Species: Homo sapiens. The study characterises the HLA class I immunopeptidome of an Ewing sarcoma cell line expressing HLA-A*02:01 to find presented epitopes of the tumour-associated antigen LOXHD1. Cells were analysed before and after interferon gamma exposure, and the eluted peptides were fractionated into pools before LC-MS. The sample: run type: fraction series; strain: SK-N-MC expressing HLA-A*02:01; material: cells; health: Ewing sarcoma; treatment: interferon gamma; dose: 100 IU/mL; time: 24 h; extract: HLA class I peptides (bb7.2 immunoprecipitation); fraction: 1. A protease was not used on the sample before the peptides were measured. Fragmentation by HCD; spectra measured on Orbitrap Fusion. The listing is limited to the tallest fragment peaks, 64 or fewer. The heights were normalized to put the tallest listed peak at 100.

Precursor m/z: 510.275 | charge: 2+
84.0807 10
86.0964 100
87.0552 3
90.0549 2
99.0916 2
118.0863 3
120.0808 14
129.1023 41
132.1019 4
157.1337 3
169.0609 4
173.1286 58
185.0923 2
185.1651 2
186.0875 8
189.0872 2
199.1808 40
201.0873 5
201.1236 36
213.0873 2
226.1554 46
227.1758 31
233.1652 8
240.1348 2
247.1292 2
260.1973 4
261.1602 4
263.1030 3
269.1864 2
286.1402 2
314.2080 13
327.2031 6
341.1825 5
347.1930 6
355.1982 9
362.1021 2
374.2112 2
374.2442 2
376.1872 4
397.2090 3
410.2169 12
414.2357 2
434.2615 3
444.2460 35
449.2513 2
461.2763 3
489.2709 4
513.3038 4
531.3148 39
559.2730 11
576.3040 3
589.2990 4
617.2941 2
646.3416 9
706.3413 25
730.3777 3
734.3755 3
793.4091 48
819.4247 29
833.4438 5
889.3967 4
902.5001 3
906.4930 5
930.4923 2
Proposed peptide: SLLFDPKEA
Match probability: 0.99
Modified residues: none
Chemical formula: C47H74N10O15
Monoisotopic mass: 1018.5335 Da
Matched intensity: 70%
Cleavages seen: 6 of 8
From protein: HEAT repeat-containing protein 1 (HEATR1, Q9H583)
Location: 28-36
Protein's organism: Homo sapiens
Residues the ladder does not order: S1-L2, K7-E8
Interpreted peaks: {"84.0807": "immonium K-17", "86.0964": "immonium L/I", "90.0549": "y1", "120.0808": "immonium F", "173.1286": "a2", "185.0923": "DP-28 internal", "199.1808": "LL-28 internal", "201.0873": "y2-18", "201.1236": "b2", "213.0873": "DP internal", "226.1554": "PK internal", "227.1758": "LL internal", "233.1652": "LF-28 internal", "261.1602": "LF internal", "263.1030": "FD internal", "314.2080": "b3", "341.1825": "DPK internal", "347.1930": "y3", "355.1982": "PKE internal", "374.2442": "LLF internal", "376.1872": "LFD internal", "410.2169": "y7^2", "444.2460": "y4", "461.2763": "b4", "489.2709": "LLFD internal", "559.2730": "y5", "576.3040": "b5", "706.3413": "y6", "819.4247": "y7", "902.5001": "a8", "930.4923": "b8"}